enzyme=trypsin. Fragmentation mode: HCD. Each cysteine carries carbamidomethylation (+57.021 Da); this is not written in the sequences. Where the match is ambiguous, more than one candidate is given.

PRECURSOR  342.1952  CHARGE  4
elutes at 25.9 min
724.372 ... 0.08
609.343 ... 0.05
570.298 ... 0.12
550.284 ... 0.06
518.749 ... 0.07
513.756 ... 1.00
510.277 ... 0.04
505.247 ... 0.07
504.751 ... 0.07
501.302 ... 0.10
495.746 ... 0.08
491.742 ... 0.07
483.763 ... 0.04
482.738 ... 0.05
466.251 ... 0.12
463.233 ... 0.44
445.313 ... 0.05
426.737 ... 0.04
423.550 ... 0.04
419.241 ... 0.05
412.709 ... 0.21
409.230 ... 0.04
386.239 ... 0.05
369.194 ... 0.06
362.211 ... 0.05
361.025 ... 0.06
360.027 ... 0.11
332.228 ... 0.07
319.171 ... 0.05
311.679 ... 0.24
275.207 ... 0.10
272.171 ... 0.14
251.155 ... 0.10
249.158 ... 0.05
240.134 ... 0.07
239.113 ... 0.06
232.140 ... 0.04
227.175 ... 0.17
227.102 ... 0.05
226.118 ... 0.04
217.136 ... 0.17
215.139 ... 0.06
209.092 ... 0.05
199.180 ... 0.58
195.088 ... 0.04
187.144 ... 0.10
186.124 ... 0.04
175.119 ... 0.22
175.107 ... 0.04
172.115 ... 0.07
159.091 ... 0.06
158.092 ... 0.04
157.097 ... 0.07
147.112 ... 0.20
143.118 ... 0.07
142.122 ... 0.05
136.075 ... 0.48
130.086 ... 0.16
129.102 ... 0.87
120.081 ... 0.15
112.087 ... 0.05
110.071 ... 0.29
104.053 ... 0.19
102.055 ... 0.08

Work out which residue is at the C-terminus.
R, arginine.

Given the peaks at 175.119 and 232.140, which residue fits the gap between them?
The two peaks differ by 57.021; this matches glycine (G), residue mass 57.021.

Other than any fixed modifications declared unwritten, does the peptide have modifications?
Modifications to report: none.

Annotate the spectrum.
175.119 -> y1, 232.140 -> y2, 369.194 -> y3, 466.251 -> y4, 311.679 -> y5 2+, 412.709 -> y7 2+, 463.233 -> y8 2+, 513.756 -> y9 2+, 570.298 -> y10 2+, 227.175 -> b2, 158.092 -> y1-NH3, 504.751 -> y9-H2O 2+, 505.247 -> y9-NH3 2+, 199.180 -> a2, 187.144 -> IT-CO internal, 195.088 -> HG internal, 215.139 -> IT internal, 110.071 -> imm(H), 112.087 -> imm(R-NH3)

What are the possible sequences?
ILITTSDRPHGR - almost certain, 99%

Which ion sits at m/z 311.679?
The m/z 311.679 peak is y5 2+, meaning the last 5 residues (RPHGR), charge 2+.

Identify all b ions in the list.
b2.

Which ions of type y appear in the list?
y1, y2, y3, y4, y5, y7, y8, y9 and y10.

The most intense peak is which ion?
Assignment for m/z 513.756: y9 2+, i.e. the last 9 residues (TTSDRPHGR), charge 2+.